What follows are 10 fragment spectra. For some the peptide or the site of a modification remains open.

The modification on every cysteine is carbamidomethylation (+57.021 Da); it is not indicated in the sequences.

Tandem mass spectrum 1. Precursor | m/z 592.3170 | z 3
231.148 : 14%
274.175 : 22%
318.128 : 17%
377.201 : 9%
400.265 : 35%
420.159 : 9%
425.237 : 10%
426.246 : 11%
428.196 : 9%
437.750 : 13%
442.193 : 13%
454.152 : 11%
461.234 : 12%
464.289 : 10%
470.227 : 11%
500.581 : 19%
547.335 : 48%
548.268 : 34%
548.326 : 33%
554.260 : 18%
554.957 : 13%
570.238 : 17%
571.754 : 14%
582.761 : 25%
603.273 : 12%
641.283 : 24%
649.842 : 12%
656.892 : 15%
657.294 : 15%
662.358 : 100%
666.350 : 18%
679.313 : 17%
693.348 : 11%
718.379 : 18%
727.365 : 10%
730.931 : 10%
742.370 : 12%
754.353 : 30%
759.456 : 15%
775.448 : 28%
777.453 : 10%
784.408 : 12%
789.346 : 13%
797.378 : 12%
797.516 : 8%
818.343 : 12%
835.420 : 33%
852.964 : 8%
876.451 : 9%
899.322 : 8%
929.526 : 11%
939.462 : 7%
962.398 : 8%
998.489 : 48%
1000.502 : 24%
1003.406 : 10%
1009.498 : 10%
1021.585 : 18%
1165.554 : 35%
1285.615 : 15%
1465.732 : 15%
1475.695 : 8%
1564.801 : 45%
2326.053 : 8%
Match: LPVDEEAFVIDFKPR [0.99]
Monoisotopic mass: 1773.9301 Da; Bonds covered: 8 of 14; Protein's organism: Mus musculus
Marked peaks:
y4^2: 274.175
y3: 400.265
b4: 425.237
y4: 547.335
int(PVDEE): 570.238
y5: 662.358
b7: 754.353
y6: 775.448
b9: 1000.502
y8: 1021.585
y12: 1465.732
y13: 1564.801

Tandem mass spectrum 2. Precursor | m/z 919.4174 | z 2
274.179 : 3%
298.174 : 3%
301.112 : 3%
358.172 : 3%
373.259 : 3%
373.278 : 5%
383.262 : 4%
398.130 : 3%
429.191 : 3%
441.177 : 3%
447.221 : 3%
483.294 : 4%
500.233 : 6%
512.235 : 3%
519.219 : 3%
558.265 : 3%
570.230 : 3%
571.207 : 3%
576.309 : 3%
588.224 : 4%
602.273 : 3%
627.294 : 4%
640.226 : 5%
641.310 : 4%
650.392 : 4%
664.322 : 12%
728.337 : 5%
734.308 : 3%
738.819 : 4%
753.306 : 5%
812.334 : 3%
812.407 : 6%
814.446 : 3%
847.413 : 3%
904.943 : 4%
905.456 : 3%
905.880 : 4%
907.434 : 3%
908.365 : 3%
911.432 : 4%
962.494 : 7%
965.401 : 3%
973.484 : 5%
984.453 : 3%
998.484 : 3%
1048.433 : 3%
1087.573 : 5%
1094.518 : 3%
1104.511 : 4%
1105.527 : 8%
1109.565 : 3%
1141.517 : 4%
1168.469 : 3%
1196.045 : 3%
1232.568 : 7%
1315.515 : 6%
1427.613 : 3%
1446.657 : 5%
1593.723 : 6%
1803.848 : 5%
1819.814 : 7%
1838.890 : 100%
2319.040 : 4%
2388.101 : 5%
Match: DQGGTFQMCYNYLIK [0.90]
Monoisotopic mass: 1836.8175 Da; Bonds covered: 6 of 14; Protein's organism: Mus musculus
Marked peaks:
b3: 301.112
y3: 373.278
b5-H2O: 441.177
y5: 650.392
b7: 734.308
y7: 973.484
y8: 1104.511
y9: 1232.568

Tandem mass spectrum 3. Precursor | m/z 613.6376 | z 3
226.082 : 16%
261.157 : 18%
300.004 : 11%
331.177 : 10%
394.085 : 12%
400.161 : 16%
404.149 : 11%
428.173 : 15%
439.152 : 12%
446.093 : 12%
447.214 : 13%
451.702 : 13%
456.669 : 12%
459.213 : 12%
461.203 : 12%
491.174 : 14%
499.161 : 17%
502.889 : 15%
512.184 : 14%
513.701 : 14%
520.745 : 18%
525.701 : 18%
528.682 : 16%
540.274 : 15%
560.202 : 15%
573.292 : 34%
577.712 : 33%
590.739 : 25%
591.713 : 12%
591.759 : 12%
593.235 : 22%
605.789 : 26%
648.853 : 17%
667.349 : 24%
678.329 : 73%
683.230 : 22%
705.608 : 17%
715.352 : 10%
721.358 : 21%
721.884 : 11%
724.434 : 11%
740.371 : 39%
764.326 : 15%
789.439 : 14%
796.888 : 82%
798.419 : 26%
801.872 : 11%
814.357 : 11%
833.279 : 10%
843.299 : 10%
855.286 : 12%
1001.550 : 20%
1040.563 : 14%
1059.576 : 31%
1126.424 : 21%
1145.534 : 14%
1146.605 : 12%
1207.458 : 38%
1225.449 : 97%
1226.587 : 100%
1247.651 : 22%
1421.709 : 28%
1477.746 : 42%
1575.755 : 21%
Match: VFDGSSTSGPLLGKACSR [0.90]
Monoisotopic mass: 1837.8992 Da; Bonds covered: 5 of 17; Protein's organism: Mus musculus
Marked peaks:
y13^2: 667.349
y6: 678.329
y16^2: 796.888
y9: 1001.550
y10-H2O: 1040.563
y15: 1477.746
y16-NH3: 1575.755

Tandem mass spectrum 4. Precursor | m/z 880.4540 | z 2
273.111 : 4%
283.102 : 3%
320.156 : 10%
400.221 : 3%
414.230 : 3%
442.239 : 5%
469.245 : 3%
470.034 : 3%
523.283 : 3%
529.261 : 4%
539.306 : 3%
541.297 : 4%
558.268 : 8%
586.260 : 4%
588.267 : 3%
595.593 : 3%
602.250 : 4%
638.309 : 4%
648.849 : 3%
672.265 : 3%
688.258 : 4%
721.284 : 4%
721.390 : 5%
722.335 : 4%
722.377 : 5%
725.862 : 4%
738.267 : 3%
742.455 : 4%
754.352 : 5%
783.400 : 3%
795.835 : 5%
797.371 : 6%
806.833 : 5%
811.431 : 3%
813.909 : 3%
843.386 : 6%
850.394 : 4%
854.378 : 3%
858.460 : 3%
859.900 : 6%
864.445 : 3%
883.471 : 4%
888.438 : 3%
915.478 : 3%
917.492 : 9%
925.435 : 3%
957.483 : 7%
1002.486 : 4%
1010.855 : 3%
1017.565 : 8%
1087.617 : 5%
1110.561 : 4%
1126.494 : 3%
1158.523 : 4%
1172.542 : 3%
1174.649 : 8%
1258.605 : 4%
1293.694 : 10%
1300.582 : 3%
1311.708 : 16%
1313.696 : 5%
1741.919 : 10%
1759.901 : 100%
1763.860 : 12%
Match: GYVEHSAVLSELQATR [0.90]
Monoisotopic mass: 1758.8901 Da; Bonds covered: 6 of 15; Protein's organism: Mus musculus
Marked peaks:
b3: 320.156
b5: 586.260
b8: 843.386
y8: 917.492
y10: 1087.617
b11: 1172.542
y11: 1174.649
y12-H2O: 1293.694
y12: 1311.708

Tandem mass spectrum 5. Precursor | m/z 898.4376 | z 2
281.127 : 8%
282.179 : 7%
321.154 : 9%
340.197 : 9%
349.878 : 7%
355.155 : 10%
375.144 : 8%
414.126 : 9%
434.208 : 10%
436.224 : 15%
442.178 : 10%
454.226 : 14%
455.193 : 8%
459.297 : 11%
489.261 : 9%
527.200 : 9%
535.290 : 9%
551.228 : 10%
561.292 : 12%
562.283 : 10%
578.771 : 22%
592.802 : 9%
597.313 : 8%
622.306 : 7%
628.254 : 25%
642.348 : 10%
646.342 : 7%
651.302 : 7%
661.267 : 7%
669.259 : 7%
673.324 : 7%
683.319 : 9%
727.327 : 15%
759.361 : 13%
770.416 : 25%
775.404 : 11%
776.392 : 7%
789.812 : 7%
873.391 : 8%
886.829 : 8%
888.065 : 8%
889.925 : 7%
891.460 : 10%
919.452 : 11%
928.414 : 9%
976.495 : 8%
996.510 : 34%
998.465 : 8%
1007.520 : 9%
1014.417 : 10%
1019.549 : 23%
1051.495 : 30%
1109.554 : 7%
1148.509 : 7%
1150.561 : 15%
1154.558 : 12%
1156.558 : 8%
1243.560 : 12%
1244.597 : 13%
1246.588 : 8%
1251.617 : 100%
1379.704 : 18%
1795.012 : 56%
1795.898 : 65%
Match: [Gln->pyro-Glu]-QLAASVSCPEPEGQIAR [0.90]
Monoisotopic mass: 1794.8570 Da; Bonds covered: 5 of 16; Protein's organism: Mus musculus
Marked peaks:
b5-H2O: 436.224
b5: 454.226
b6-H2O: 535.290
y10^2: 578.771
y7: 770.416
precursor-NH3^2: 889.925
y9: 996.510
y10: 1156.558
y11: 1243.560

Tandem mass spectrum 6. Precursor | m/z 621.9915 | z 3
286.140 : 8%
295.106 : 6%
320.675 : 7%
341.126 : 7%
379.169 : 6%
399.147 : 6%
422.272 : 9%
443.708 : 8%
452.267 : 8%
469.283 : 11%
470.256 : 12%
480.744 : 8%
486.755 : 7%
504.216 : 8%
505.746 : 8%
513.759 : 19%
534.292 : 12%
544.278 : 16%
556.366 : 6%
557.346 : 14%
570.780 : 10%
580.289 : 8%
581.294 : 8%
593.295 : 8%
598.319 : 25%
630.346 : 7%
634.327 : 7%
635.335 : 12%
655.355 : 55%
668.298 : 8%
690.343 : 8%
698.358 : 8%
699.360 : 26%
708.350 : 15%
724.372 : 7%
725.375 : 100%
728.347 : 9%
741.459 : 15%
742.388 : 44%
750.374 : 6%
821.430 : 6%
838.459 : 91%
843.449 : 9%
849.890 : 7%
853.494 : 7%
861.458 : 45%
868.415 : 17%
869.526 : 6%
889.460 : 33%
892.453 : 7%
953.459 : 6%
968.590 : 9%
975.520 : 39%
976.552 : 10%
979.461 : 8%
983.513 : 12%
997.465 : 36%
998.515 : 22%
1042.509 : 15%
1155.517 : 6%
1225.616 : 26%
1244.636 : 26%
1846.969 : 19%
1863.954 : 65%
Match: RAQLADSFHLQQFFR [0.99]
Monoisotopic mass: 1862.9540 Da; Bonds covered: 8 of 14; Protein's organism: Mus musculus
Marked peaks:
b4-NH3: 452.267
b4: 469.283
b9^2: 513.759
y4-NH3: 580.289
b11^2: 634.327
b6: 655.355
b12^2: 698.358
y5-NH3: 708.350
b7-H2O: 724.372
y5: 725.375
b7: 742.388
y6-NH3: 821.430
y6: 838.459
a8: 861.458
b8: 889.460
y7: 975.520

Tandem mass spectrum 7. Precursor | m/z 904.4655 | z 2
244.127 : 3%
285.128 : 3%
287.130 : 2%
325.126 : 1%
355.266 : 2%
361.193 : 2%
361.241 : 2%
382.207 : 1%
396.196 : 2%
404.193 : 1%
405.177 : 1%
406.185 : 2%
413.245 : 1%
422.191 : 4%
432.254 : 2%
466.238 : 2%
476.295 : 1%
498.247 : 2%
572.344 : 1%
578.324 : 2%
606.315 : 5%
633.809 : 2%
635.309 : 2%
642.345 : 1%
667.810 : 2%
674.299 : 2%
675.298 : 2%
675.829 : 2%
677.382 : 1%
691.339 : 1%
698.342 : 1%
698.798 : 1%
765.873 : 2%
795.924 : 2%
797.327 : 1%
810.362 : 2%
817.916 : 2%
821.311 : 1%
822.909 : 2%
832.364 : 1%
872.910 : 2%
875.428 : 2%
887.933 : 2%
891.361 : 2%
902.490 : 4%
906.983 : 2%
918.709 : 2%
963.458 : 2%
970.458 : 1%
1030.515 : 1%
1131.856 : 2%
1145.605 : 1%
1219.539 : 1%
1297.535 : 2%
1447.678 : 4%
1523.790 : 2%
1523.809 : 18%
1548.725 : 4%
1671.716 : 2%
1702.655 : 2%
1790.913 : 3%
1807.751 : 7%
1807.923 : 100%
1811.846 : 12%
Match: HFHALGGWGELQNTIK [0.90]
Monoisotopic mass: 1806.9166 Da; Bonds covered: 8 of 15; Protein's organism: Mus musculus
Marked peaks:
y3: 361.241
b3: 422.191
b5: 606.315
b14-H2O^2: 765.873
b15-NH3^2: 822.909
y8: 902.490
b9: 963.458
y10: 1145.605
b13: 1447.678
y14: 1523.790
b14: 1548.725
precursor: 1807.923

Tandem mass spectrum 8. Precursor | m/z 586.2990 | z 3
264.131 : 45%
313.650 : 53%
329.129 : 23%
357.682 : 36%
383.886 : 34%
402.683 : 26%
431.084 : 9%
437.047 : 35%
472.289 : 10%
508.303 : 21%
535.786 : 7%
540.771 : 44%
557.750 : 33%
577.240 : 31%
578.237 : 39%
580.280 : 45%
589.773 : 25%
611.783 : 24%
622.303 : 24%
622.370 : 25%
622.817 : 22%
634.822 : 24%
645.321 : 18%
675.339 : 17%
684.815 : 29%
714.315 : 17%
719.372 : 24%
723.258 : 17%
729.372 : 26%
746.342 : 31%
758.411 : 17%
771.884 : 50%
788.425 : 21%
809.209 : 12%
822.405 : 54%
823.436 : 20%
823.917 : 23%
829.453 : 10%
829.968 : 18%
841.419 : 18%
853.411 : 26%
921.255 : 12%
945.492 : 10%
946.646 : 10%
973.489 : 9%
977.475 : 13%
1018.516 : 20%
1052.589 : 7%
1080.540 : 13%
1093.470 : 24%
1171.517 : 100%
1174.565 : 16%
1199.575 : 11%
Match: ITGLEYHNAGTQTVPR [0.90]
Monoisotopic mass: 1755.8904 Da; Bonds covered: 7 of 15; Protein's organism: Mus musculus
Marked peaks:
y4: 472.289
y10^2: 540.771
y11^2: 622.303
b13-H2O^2: 684.815
y7: 758.411
y14^2: 771.884
y15^2: 822.405
y8: 829.453
y10: 1080.540

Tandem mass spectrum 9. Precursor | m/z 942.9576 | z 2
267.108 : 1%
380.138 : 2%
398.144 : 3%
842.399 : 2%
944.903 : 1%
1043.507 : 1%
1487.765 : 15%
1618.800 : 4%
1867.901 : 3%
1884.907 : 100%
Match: HEMPPHIYAIADTAYR [0.60] or something unlisted [0.40]
Marked peaks:
b2: 267.108
b3-H2O: 380.138
b3: 398.144
b7: 842.399
y9: 1043.507
y13: 1487.765
y14: 1618.800
precursor: 1884.907

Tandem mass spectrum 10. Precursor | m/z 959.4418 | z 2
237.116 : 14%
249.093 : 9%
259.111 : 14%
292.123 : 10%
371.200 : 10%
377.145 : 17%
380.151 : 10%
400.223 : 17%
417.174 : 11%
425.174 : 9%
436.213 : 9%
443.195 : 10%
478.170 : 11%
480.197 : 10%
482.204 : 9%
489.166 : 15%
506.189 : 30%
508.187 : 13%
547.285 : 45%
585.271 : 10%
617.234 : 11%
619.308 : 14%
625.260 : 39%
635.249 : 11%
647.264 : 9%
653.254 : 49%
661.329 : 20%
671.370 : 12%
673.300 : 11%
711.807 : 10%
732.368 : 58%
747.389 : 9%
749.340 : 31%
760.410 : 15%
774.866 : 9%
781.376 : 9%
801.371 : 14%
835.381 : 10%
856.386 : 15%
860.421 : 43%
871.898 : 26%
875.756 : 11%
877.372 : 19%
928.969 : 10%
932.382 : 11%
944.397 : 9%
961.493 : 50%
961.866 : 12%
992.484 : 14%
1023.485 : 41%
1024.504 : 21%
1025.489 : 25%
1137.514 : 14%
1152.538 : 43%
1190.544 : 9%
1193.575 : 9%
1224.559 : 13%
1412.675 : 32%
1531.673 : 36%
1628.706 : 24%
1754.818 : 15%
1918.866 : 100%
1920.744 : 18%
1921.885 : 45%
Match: M[Oxidation]TQEFLEYQANWDVK [0.99]
Monoisotopic mass: 1916.8615 Da; Bonds covered: 10 of 14; Protein's organism: Mus musculus
Marked peaks:
b2: 249.093
b3: 377.145
b4-NH3: 489.166
b4: 506.189
y4: 547.285
a5: 625.260
b5-H2O: 635.249
b5: 653.254
y5: 661.329
y6: 732.368
y13^2: 835.381
y7: 860.421
b7-H2O: 877.372
y8: 1023.485
y9: 1152.538
y11: 1412.675

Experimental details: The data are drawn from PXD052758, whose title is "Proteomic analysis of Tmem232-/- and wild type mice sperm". The sample is from Mus musculus. Protease used: trypsin. For these measurements the instrument was timsTOF Pro. These are deconvoluted peaks, so an ion of higher charge, the precursor included, can appear at its 1+ m/z.